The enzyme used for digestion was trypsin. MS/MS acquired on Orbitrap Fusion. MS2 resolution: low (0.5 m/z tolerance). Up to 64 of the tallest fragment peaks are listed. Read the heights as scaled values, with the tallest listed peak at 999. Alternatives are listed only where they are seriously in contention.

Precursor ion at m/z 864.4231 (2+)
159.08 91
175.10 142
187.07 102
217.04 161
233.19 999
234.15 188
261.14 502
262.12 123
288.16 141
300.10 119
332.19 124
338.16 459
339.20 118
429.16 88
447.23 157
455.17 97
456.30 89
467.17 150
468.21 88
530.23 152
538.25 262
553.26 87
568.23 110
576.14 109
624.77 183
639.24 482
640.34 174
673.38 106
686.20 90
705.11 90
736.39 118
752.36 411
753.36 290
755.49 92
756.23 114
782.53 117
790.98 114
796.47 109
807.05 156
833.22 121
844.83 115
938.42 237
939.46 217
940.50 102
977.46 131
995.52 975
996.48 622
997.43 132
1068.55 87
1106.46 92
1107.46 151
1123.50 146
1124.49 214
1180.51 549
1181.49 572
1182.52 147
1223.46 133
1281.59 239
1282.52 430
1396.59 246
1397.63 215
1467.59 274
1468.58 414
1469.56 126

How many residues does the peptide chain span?
The peptide has 15 residues.

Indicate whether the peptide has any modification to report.
None.

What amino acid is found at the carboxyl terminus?
Arginine [R].

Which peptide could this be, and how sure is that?
FLADTGQGWLTAEYR, probability 99%

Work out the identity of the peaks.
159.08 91 immonium W
175.10 142 y1
187.07 102 n/a
217.04 161 n/a
233.19 999 a2
234.15 188 n/a
261.14 502 b2
262.12 123 n/a
288.16 141 n/a
300.10 119 n/a
332.19 124 b3
338.16 459 y2
339.20 118 n/a
429.16 88 b4-H2O
447.23 157 b4
455.17 97 n/a
456.30 89 n/a
467.17 150 y3
468.21 88 n/a
530.23 152 b5-H2O
538.25 262 y4
553.26 87 n/a
568.23 110 n/a
576.14 109 n/a
624.77 183 n/a
639.24 482 y5
640.34 174 y5 13C
673.38 106 n/a
686.20 90 n/a
705.11 90 n/a
736.39 118 n/a
752.36 411 y6
753.36 290 n/a
755.49 92 n/a
756.23 114 n/a
782.53 117 n/a
790.98 114 y14 2+
796.47 109 n/a
807.05 156 n/a
833.22 121 n/a
844.83 115 n/a
938.42 237 y7
939.46 217 n/a
940.50 102 n/a
977.46 131 y8-H2O
995.52 975 y8
996.48 622 y8 13C
997.43 132 n/a
1068.55 87 n/a
1106.46 92 y9-NH3
1107.46 151 n/a
1123.50 146 y9
1124.49 214 n/a
1180.51 549 y10
1181.49 572 n/a
1182.52 147 n/a
1223.46 133 n/a
1281.59 239 y11
1282.52 430 n/a
1396.59 246 y12
1397.63 215 y12 13C
1467.59 274 y13
1468.58 414 n/a
1469.56 126 n/a

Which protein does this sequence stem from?
Ribonuclease PH (rph, Q113J5), residues 53 to 67.

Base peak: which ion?
mz=233.19; ion=a2; description=the first 2 residues (FL), charge 1+, minus CO

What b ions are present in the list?
b2, b3 and b4.

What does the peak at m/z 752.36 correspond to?
The ion y6 gives the peak at m/z 752.36; it corresponds to the last 6 residues (LTAEYR), charge 1+.